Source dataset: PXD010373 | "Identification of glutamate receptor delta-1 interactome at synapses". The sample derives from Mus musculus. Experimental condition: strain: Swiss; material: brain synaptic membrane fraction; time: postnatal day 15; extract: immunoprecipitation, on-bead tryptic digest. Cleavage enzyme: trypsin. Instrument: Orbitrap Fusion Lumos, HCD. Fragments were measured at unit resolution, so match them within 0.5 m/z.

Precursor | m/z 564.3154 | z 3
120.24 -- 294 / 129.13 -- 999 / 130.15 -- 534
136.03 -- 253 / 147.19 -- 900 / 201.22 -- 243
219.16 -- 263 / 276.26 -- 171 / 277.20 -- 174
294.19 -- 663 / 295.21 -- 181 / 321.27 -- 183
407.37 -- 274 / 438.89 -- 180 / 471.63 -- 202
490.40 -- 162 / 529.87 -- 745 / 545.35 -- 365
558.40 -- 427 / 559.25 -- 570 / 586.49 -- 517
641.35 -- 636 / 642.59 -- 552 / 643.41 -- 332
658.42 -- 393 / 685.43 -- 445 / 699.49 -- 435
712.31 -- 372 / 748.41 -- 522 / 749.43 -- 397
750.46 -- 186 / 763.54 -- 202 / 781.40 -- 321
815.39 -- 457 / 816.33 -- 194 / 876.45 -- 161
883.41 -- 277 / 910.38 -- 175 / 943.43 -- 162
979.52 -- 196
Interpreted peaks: imm. F (120.24) | y1-H2O (129.13) | b2++ (136.03) | y1 (147.19) | y2-H2O (276.26) | y2-NH3 (277.20) | y2 (294.19) | b5++ (321.27) | y3 (407.37) | y7++ (438.89) | y8++ (490.40) | b9++ (529.87) | parent-H2O+++ (558.40) | b10++ (586.49) | b5 (641.35) | b12++ (699.49) | b6 (712.31) | y6 (748.41) | b7 (815.39) | b7 M+1 (816.33) | y7 (876.45) | b8 (943.43) | y8 (979.52)
Match: NRLQEACKDILLFK [99%]
PTMs: none
Elemental formula: C75H127N21O21S
Precursor error: +0.4 ppm
Matched intensity: 62%
Bond coverage: 10 of 13
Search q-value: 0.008
Protein's organism: Mus musculus
Stretches of unproven order: N1-R2, L3-E5